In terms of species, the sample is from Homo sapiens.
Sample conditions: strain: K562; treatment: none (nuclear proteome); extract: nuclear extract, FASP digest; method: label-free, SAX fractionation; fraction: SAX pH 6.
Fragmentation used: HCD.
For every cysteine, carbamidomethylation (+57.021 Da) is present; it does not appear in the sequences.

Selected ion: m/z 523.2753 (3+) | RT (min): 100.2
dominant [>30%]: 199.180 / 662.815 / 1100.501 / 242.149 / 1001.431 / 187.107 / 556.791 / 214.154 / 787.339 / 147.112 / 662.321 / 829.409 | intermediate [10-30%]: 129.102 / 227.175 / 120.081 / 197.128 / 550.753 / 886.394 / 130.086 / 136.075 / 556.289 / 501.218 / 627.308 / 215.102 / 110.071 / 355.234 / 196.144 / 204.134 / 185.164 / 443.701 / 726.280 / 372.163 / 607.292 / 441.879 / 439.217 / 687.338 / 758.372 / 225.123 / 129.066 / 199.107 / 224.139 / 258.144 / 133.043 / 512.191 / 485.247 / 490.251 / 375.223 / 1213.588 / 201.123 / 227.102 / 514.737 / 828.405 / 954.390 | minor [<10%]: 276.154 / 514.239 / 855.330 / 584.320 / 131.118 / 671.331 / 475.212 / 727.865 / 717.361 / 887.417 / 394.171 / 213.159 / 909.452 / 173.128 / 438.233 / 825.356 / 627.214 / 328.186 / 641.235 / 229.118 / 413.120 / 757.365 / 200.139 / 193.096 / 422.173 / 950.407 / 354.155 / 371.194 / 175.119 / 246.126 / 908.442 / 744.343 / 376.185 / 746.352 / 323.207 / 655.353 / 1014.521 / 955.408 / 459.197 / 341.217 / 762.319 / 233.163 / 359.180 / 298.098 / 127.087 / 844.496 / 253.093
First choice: ILQIVDVCHDVEK
Estimated confidence: confident
Formula: C68H114N18O22S | Monoisotopic mass: 1566.8076 Da | Bond coverage: 12 of 12 | Species: Homo sapiens
Fragment annotation:
110.071 → H immonium
129.102 → y1-H2O
130.086 → y1-NH3
133.043 → C(cam) immonium
147.112 → y1
185.164 → int(IV-CO)
187.107 → int(VD-CO)
199.180 → a2
201.123 → int(VE-CO)
213.159 → int(IV)
214.154 → int(LQ-CO)
215.102 → int(VD)
227.175 → b2
229.118 → int(VE)
242.149 → int(LQ)
253.093 → int(HD)
258.144 → y2-H2O
276.154 → y2
298.098 → int(CH)
328.186 → int(IVD)
341.217 → int(QIV)
355.234 → b3
375.223 → y3
394.171 → y6^2+
413.120 → int(CHD)
443.701 → y7^2+
490.251 → y4
501.218 → y8^2+
512.191 → int(DVCH)
550.753 → y9^2+
607.292 → y10^2+
627.308 → y5
662.321 → y11-H2O^2+
662.815 → y11-NH3^2+
671.331 → y11^2+
727.865 → y12^2+
787.339 → y6
886.394 → y7
1001.431 → y8
1100.501 → y9
1213.588 → y10